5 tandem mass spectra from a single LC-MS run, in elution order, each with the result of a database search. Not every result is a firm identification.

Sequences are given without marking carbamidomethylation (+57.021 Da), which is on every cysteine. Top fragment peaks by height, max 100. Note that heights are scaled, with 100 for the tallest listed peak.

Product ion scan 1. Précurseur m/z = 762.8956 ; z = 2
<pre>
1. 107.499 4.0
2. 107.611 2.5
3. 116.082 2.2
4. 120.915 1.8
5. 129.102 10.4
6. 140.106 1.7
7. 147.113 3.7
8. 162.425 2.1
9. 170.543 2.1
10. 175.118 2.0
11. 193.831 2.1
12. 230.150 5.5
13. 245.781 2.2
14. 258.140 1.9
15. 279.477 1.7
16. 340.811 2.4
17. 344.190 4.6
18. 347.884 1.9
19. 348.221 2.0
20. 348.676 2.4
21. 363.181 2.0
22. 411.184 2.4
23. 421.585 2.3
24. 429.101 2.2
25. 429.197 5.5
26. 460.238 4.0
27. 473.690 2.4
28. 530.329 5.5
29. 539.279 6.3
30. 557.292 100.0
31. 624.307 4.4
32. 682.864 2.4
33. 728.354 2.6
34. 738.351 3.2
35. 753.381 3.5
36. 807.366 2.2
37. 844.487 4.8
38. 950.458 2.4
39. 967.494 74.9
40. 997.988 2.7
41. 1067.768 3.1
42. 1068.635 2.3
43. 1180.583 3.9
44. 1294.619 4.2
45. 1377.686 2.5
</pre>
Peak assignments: 147.11 -> y1 +K, 363.18 -> y3 +SE, 460.24 -> y4 +P, 557.29 -> y5 +P, 1180.58 -> y11, 1294.62 -> y12 +N, 230.15 -> b2 +TK, 344.19 -> b3 +N, 967.49 -> b9, 1377.69 -> b13, 129.10 -> y1-H2O, 258.14 -> y2-H2O, 539.28 -> y5-H2O, 950.46 -> b9-NH3, 753.38 -> prec-H2O²⁺, 411.18 -> int PPSE, 624.31 -> int PARPSD
Suggested sequence: TKNPARPSDPPSEK selected as M+1
Match confidence: fairly high
Bond coverage: 6 of 13; Protein's organism: Marchantia polymorpha; Order taken from the database: T1-K2, P4-D9, S12-E13

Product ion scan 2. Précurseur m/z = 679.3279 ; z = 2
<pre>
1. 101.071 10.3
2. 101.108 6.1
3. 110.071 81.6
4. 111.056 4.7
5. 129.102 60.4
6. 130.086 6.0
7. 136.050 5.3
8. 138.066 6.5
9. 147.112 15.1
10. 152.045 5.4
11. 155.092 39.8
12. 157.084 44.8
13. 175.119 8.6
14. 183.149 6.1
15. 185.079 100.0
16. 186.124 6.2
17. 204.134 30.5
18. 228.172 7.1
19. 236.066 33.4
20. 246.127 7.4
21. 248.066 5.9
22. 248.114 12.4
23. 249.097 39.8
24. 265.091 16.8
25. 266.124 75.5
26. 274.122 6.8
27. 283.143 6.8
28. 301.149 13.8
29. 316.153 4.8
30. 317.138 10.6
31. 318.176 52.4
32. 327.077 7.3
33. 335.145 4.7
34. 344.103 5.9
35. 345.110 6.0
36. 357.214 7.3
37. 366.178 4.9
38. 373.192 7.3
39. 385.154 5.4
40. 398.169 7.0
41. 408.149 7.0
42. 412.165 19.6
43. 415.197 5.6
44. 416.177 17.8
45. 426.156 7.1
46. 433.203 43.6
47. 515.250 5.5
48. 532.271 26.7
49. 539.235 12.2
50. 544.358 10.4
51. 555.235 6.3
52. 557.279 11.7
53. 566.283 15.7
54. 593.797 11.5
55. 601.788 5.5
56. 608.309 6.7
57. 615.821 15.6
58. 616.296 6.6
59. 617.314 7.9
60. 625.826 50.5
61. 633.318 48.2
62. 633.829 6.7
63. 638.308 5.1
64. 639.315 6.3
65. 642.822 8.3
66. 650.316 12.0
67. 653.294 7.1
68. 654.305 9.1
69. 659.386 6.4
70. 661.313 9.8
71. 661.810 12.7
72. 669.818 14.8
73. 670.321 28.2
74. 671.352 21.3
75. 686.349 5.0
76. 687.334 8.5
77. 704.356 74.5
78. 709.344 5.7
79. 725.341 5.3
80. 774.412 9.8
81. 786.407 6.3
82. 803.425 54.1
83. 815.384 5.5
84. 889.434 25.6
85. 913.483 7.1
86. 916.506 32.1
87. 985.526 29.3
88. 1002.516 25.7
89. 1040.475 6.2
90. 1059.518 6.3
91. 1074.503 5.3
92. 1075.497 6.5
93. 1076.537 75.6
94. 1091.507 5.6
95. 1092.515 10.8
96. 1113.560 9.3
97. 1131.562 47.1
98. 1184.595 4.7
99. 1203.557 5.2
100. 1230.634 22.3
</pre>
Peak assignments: 147.11 -> y1 +K, 204.13 -> y2 +G, 318.18 -> y3 +N, 433.20 -> y4 +D, 532.27 -> y5 +V, 633.32 -> y6 +T, 704.36 -> y7 +A, 803.43 -> y8 +V, 916.51 -> y9 +I, 1076.54 -> y10 +C, 555.24 -> b4, 654.31 -> b5 +V, 725.34 -> b6 +A, 1040.48 -> b9 +TVD, 129.10 -> y1-H2O, 130.09 -> y1-NH3, 186.12 -> y2-H2O, 301.15 -> y3-NH3, 415.20 -> y4-H2O, 416.18 -> y4-NH3, 515.25 -> y5-NH3, 616.30 -> y6-NH3, 686.35 -> y7-H2O, 687.33 -> y7-NH3, 1059.52 -> y10-NH3, 593.80 -> y11-H2O²⁺, 265.09 -> b2-NH3, 670.32 -> prec-H2O²⁺, 373.19 -> int CIV, 101.07 -> Imm-Q, 101.11 -> Imm-K, 110.07 -> Imm-H
Suggested sequence: H[Oxidation]QCIVATVDNGK
Match confidence: very low

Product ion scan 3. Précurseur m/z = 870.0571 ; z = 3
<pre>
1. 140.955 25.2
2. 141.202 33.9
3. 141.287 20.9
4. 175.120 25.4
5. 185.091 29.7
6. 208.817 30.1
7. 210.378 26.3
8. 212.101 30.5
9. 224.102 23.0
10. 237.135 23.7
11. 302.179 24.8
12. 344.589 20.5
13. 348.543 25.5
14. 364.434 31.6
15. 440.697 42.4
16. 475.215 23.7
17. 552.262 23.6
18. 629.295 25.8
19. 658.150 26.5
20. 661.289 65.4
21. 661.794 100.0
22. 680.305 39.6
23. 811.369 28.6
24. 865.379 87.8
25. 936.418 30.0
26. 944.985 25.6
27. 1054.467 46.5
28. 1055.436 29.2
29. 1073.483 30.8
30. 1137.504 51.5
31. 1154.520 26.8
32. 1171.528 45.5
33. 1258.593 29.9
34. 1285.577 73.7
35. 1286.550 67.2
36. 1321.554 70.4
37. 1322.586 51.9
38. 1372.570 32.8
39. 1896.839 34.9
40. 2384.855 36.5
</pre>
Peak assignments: 680.31 -> y6, 865.38 -> y9 +GGA, 936.42 -> y10 +A, 1137.50 -> y13 +GGS, 1321.55 -> y15 +PS, 661.29 -> y15²⁺, 1896.84 -> y21, 237.14 -> b2 +HV, 552.26 -> b4 +EW, 811.37 -> b7 +TGT, 1171.53 -> b11, 1285.58 -> b12 +N, 629.30 -> y15-CH4SO²⁺, 440.70 -> b8-H2O²⁺, 1054.47 -> b10-H2O, 185.09 -> int PS, 212.10 -> int NP, 661.79 -> y15²⁺ iso1
Suggested sequence: HVEWTGTSSSVNPSGGSAGGAGQSM[Oxidation]NK selected as M+2
Match confidence: fairly high
Bond coverage: 10 of 26; Protein's organism: Marchantia polymorpha; Order taken from the database: H1-V2, E3-W4, T5-G6, S8-V11, P13-S14, G15-S17, G19-A21, G22-K27

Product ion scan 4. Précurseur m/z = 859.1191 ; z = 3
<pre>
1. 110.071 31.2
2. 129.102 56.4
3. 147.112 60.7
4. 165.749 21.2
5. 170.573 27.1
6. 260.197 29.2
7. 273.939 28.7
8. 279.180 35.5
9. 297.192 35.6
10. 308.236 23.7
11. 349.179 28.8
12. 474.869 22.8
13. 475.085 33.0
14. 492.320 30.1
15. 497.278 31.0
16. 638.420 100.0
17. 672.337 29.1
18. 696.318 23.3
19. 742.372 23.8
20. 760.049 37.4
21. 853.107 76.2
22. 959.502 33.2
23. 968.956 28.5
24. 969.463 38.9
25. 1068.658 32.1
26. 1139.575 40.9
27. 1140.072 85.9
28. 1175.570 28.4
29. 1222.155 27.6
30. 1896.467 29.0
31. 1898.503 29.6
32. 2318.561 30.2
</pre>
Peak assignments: 147.11 -> y1 +K, 260.20 -> y2 +I, 638.42 -> y6, 1139.58 -> y20²⁺, 297.19 -> b3 +KPA, 959.50 -> b9, 672.34 -> b12²⁺ +QQQ, 968.96 -> b17²⁺, 129.10 -> y1-H2O, 279.18 -> b3-H2O, 853.11 -> prec-NH3³⁺, 492.32 -> int PPLAI, 110.07 -> Imm-H, 969.46 -> b17²⁺ iso1, 1140.07 -> y20²⁺ iso1
Suggested sequence: KPAPPNPEQQQQQQAEHPPLAIK selected as M+1
Match confidence: fairly high
Bond coverage: 6 of 22; Order taken from the database: K1-A3, P4-Q9, Q13-H17, P18-A21

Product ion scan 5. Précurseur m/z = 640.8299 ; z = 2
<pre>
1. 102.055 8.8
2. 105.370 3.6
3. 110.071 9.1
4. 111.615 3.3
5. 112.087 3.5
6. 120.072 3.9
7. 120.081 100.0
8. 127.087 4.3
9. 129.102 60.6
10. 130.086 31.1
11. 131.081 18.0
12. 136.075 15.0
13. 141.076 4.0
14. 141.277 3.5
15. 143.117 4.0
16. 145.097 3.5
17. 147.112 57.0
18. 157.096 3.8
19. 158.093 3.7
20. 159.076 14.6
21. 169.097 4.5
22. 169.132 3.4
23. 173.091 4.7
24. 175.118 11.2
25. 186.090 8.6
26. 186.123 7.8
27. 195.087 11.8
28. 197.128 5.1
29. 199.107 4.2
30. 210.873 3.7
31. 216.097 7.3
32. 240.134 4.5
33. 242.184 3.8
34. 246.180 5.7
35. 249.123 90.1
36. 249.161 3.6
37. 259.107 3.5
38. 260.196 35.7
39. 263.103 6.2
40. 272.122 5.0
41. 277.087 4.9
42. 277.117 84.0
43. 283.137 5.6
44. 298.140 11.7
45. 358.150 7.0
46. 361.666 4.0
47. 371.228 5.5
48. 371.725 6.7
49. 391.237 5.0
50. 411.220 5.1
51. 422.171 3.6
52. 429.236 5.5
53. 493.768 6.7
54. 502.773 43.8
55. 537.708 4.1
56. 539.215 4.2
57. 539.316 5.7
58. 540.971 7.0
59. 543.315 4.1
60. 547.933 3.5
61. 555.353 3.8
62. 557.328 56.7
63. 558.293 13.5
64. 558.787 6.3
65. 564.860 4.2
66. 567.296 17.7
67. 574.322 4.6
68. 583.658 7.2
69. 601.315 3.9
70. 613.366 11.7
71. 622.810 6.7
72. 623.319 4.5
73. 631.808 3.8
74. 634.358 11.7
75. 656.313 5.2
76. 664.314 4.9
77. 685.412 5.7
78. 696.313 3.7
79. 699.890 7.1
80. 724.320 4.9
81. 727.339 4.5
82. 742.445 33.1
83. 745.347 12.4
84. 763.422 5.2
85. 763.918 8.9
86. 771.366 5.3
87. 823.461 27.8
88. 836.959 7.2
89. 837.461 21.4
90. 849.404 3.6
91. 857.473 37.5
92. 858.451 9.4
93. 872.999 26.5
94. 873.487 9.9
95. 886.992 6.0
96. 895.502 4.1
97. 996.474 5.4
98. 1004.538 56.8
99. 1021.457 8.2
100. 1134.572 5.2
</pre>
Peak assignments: 147.11 -> y1 +K, 260.20 -> y2 +L, 557.33 -> y5 +PAE, 742.45 -> y7 +GK, 371.73 -> y7²⁺, 857.47 -> y8 +N[Deamidated], 429.24 -> y8²⁺, 1004.54 -> y9 +F, 502.77 -> y9²⁺, 567.30 -> y10²⁺ +E, 277.12 -> b2 +FE, 539.22 -> b4 +FN[Deamidated], 724.32 -> b6 +GK, 1021.46 -> b9 +PAE, 129.10 -> y1-H2O, 130.09 -> y1-NH3, 242.18 -> y2-H2O, 371.23 -> y3-H2O, 539.32 -> y5-H2O, 493.77 -> y9-H2O²⁺, 558.29 -> y10-H2O²⁺, 558.79 -> y10-NH3²⁺, 259.11 -> b2-H2O, 249.12 -> a2, 169.10 -> int PA, 186.12 -> int GK, 263.10 -> int FN[Deamidated], 298.14 -> int PAE, 411.22 -> int PAEL, 102.06 -> Imm-E, 120.08 -> Imm-F
Suggested sequence: FEFN[Deamidated]GKPAELK
Match confidence: high
Mass error: +0.3 ppm; Bond coverage: 7 of 10; Protein's organism: Marchantia polymorpha; Order taken from the database: G5-K6, P7-E9

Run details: The sample material stems from Marchantia polymorpha. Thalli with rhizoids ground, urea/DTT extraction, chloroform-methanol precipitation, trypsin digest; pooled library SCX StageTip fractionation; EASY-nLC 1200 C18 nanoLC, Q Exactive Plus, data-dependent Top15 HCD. Recorded for this sample: run type: fraction series; material: thallus with rhizoids; pooled conditions: Tak-1, Tak-2, Mpfer-1, Mpmri-1; extract: strong cation exchange fractionation; fraction: SCX fraction 8. Cleavage enzyme: trypsin. The measurements used Q Exactive Plus as the mass spectrometer and HCD for fragmentation.